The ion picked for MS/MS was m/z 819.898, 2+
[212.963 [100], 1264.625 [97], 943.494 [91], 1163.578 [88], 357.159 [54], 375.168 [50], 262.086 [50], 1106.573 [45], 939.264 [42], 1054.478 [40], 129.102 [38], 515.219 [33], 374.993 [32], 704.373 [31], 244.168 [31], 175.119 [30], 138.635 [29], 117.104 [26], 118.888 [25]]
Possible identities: {"C[Propionamide]SITGYGQTGPLSQR": "90%"}
Modified residues: propionamide on C1
Molecular formula: C68H111N21O24S
Calculated mass: 1637.7832 Da
Intensity explained: 58%
Peptide ends: one end was not made by the enzyme
Interpreted peaks:
- y12, 1264.625
- y9, 943.494
- y11, 1163.578
- b3-H2O, 357.159
- b3, 375.168
- b2, 262.086
- y10, 1106.573
- b5-H2O, 515.219
- y1, 175.119

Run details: Taxonomy: Bos taurus. Sample conditions: strain: German Holstein; material: kidney cortex and medulla; medium: total mixed ration, 15% crude protein. Protease for the digest: trypsin. Tandem mass spectra were obtained on Q Exactive HF.